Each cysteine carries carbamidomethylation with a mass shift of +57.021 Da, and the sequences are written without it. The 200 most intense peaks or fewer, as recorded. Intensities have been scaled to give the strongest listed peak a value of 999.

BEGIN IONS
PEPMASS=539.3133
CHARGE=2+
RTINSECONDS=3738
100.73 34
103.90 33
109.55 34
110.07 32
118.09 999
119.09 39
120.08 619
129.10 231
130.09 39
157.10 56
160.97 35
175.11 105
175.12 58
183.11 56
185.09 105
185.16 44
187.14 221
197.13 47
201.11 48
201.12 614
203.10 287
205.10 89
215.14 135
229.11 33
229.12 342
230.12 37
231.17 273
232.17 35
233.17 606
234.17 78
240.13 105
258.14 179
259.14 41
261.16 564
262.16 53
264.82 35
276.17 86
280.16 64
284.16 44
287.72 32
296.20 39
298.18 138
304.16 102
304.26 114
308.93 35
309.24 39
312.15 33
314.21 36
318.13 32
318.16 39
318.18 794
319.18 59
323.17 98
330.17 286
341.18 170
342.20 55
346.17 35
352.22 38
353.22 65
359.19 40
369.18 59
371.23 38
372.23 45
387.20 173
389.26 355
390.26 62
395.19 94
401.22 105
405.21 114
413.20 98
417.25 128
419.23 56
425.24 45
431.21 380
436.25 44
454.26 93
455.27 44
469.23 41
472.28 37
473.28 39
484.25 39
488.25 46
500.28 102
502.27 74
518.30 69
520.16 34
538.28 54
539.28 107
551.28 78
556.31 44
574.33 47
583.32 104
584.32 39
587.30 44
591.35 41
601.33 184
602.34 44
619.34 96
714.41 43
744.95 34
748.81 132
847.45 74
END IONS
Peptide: LFGVTTLDIV
Confidence in the match: 0.99
Precursor error: +0.3 ppm
Share of listed intensity explained: 53%
Bonds covered: 7 of 9
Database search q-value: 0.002
Measured neutral mass: 1076.612 Da
Explained peaks: y1 at 118.09; b3 at 318.18; immonium F at 120.08; a2 at 233.17; b2 at 261.16; int. TTLD at 431.21; a4 at 389.26; int. TLD at 330.17; y2 at 231.17; b6-H2O at 601.33; int. GVT at 258.14; b4 at 417.25; int. FGVT at 405.21; int. GVT-H2O at 240.13; int. FGV at 304.16; b5-H2O at 500.28; b6 at 619.34; a2 M+1 at 234.17; b8 at 847.45; b5 at 518.30; a4 M+1 at 390.26; b3 M+1 at 319.18; int. LDI at 342.20; b2 M+1 at 262.16; b6-H2O M+1 at 602.34; b7-H2O at 714.41; a6 at 591.35; int. GVTT at 359.19; y1 M+1 at 119.09; y2 M+1 at 232.17; int. TLD-H2O at 312.15

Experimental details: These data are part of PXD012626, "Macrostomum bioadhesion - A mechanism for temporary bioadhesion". Sample: Macrostomum lignano. Sample conditions: strain: DV1. Digest: trypsin. Peptides were fragmented with HCD and the spectra were recorded on Q Exactive.